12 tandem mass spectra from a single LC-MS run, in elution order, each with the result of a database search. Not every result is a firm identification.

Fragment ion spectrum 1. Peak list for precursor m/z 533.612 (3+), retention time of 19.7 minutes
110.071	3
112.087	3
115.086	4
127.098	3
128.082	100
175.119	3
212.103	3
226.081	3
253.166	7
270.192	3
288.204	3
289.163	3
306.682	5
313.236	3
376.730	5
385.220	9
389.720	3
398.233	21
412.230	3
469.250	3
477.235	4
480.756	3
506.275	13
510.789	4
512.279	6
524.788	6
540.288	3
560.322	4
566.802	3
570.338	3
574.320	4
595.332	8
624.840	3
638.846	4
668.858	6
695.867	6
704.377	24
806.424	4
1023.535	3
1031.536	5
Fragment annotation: none made
Suggested sequence: no confident match

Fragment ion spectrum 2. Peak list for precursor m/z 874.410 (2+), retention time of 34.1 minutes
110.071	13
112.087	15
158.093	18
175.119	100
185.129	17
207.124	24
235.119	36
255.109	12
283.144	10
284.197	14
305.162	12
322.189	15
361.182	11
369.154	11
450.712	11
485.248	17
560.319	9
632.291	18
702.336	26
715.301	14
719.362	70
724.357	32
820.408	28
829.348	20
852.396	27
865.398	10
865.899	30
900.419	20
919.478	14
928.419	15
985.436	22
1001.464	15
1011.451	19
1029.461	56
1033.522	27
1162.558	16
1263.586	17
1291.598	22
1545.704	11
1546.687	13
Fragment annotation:
m/z 175.12: y1
m/z 322.19: y2
m/z 485.25: y3
m/z 719.36: y5
m/z 820.41: y6
m/z 919.48: y7
m/z 1033.52: y8
m/z 1162.56: y9
m/z 1291.60: y10
m/z 724.36: y11(2+)
m/z 715.30: b7
m/z 829.35: b8
m/z 928.42: b9
m/z 1029.46: b10
m/z 1263.59: b12
m/z 632.29: b12(2+)
m/z 305.16: y2-17
m/z 702.34: y5-17
m/z 1545.70: y12-17
m/z 1011.45: b10-18
m/z 158.09: a3
m/z 900.42: a9
m/z 1001.46: a10
m/z 865.40: precursor-18(2+)
m/z 865.90: precursor-17(2+)
m/z 207.12: internal PH-28
m/z 235.12: internal PH
m/z 110.07: immonium H
m/z 112.09: immonium R-17
Suggested sequence: AGGDREENVTPHYFR
Posterior probability: 0.99
Chemical formula: C75H110N24O25

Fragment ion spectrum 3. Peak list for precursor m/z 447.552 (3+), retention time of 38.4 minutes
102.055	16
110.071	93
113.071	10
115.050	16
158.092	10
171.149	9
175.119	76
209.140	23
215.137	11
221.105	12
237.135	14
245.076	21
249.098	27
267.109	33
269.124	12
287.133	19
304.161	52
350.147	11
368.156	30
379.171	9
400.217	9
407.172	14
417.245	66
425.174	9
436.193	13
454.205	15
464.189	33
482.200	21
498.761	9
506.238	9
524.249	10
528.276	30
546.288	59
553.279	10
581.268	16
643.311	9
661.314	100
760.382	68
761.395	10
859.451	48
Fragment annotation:
m/z 175.12: y1
m/z 304.16: y2
m/z 417.25: y3
m/z 546.29: y4
m/z 661.31: y5
m/z 760.38: y6
m/z 859.45: y7
m/z 498.76: y8(2+)
m/z 115.05: b2
m/z 482.20: b5
m/z 581.27: b6
m/z 158.09: y1-17
m/z 287.13: y2-17
m/z 400.22: y3-17
m/z 528.28: y4-18
m/z 464.19: b5-18
m/z 454.21: a5
m/z 209.14: internal HV-28
m/z 237.14: internal HV
m/z 245.08: internal DE
m/z 249.10: internal EH-18
m/z 267.11: internal EH
m/z 350.15: internal TEH-18
m/z 368.16: internal TEH
m/z 102.06: immonium E
m/z 110.07: immonium H
Suggested sequence: GGTEHVVDELER
Posterior probability: 0.99
Chemical formula: C55H89N17O22

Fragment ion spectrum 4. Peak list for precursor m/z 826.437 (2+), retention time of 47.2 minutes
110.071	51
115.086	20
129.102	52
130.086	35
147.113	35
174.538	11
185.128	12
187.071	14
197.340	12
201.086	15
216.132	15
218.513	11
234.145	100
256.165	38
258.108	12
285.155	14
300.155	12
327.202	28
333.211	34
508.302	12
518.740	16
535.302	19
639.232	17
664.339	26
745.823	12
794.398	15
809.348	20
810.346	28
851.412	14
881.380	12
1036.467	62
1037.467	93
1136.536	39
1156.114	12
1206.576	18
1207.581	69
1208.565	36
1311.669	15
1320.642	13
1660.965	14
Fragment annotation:
m/z 147.11: y1
m/z 234.15: y2
m/z 333.21: y3
m/z 256.17: b3
m/z 327.20: b4
m/z 535.30: b6
m/z 664.34: b7
m/z 1036.47: b11
m/z 518.74: b11(2+)
m/z 1206.58: b13
m/z 129.10: y1-18
m/z 130.09: y1-17
m/z 216.13: y2-18
m/z 115.09: a2
m/z 185.13: internal AI
m/z 187.07: internal EG
m/z 258.11: internal EGA
m/z 110.07: immonium H
Suggested sequence: AAIAAHEEGADVAIVSK
Posterior probability: 0.99
Chemical formula: C71H118N20O25

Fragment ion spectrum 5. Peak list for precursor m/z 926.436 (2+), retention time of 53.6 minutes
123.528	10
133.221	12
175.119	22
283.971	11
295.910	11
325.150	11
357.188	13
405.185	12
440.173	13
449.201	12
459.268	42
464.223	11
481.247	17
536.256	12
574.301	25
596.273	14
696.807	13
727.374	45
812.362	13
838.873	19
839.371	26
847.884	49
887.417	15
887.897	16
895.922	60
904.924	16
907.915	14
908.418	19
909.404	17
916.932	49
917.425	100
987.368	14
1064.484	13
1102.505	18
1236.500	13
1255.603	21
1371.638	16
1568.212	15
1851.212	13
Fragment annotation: none made
Suggested sequence: none found

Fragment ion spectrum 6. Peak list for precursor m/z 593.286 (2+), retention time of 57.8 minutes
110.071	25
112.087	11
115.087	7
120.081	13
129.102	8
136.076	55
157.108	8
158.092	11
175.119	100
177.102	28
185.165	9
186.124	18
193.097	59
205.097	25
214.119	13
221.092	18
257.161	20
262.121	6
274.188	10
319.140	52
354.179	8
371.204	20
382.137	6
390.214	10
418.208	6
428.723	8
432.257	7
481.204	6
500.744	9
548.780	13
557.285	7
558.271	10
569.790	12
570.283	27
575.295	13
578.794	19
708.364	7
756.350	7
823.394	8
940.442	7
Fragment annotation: none made
Suggested sequence: unknown

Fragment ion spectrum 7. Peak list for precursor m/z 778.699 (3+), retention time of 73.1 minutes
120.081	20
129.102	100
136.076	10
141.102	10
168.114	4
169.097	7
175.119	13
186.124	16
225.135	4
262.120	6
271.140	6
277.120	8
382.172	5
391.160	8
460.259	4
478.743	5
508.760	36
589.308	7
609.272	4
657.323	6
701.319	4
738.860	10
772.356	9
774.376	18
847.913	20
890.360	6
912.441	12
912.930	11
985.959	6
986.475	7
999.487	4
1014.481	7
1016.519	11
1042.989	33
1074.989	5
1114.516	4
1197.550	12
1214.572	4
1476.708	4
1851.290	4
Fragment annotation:
m/z 175.12: y1
m/z 460.26: y3
m/z 589.31: y4
m/z 1016.52: y8
m/z 508.76: y8(2+)
m/z 1074.99: y18(2+)
m/z 186.12: b2
m/z 701.32: y5-17
m/z 772.36: y6-17
m/z 999.49: y8-17
m/z 1114.52: y9-17
m/z 1214.57: y10-64
m/z 1476.71: y12-64
m/z 1042.99: y18-64(2+)
m/z 168.11: b2-18
m/z 169.10: b2-17
m/z 225.14: b3-18
m/z 262.12: internal GGF
m/z 391.16: internal GGFE
m/z 120.08: immonium F
m/z 136.08: immonium Y
Suggested sequence: GKGGFEFAYVM[Oxidation]DNLAEERER
Posterior probability: 0.90
Chemical formula: C101H152N28O34S

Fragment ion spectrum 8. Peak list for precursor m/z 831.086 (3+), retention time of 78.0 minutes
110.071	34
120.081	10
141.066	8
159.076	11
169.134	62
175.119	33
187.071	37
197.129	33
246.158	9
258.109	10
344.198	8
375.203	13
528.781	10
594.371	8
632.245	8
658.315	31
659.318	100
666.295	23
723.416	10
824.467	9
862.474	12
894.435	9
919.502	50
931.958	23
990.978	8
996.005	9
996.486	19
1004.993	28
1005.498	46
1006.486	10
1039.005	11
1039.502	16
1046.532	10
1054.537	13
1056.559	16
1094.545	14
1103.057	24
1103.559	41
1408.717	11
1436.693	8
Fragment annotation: none made
Suggested sequence: no peptide assigned

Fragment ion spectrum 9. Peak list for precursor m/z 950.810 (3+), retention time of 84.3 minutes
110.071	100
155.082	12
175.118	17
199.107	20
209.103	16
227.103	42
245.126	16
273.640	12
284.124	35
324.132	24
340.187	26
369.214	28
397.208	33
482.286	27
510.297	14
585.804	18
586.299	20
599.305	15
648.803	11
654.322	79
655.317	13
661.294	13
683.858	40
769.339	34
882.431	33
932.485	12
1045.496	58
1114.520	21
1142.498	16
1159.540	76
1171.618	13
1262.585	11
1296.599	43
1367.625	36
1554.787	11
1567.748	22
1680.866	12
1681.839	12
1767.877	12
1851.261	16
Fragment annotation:
m/z 175.12: y1
m/z 654.32: y6
m/z 769.34: y7
m/z 882.43: y8
m/z 1045.50: y9
m/z 1159.54: y10
m/z 1296.60: y11
m/z 648.80: y11(2+)
m/z 1367.63: y12
m/z 1567.75: y14
m/z 1680.87: y15
m/z 1767.88: y16
m/z 1114.52: y20(2+)
m/z 397.21: b4
m/z 510.30: b5
m/z 585.80: b11(2+)
m/z 245.13: y2-17
m/z 1142.50: y10-17
m/z 683.86: b13-18(2+)
m/z 369.21: a4
m/z 155.08: internal GP
m/z 199.11: internal PE-28
m/z 209.10: internal HA
m/z 227.10: internal PE
m/z 284.12: internal GPE
m/z 324.13: internal HAD
m/z 340.19: internal PEI
m/z 110.07: immonium H
Suggested sequence: LGPEILHADHSITVAHNYLDTAGYSR
Posterior probability: 0.99
Chemical formula: C126H192N36O40

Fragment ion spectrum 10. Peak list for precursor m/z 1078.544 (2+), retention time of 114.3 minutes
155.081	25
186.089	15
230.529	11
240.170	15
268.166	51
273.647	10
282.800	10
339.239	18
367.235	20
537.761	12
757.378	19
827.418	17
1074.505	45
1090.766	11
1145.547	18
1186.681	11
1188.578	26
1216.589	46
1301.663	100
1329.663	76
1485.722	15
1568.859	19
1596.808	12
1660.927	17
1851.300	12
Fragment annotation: none made
Suggested sequence: no peptide assigned

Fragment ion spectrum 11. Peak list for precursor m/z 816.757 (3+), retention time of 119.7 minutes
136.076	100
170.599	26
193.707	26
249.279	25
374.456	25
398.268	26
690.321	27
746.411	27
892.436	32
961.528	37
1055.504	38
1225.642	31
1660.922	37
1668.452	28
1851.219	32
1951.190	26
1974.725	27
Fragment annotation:
m/z 892.44: y8
m/z 1055.50: y9
m/z 1225.64: y11
m/z 746.41: b7
m/z 961.53: b10
m/z 136.08: immonium Y
Suggested sequence: HAPDLLVTGGYVAVYSPFVEGTR
Posterior probability: 0.60

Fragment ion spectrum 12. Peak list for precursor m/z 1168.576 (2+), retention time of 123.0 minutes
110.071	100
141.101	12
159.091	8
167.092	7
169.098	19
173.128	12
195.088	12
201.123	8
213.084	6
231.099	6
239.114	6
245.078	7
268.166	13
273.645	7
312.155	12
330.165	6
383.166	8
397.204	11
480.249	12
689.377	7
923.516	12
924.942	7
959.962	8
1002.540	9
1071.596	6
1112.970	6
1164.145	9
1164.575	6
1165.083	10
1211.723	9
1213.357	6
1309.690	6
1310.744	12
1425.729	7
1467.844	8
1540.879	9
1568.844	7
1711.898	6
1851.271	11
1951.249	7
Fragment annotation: none made
Suggested sequence: not identified

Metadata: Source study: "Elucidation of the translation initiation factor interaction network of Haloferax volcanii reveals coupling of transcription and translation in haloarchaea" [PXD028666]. Species of origin: Haloferax volcanii. Recorded for this sample: material: cytoplasmic extract, nickel affinity eluate; extract: His6-tag co-affinity isolation, tryptic digest. enzyme=trypsin. Recorded with HCD fragmentation (instrument: LTQ Orbitrap Velos).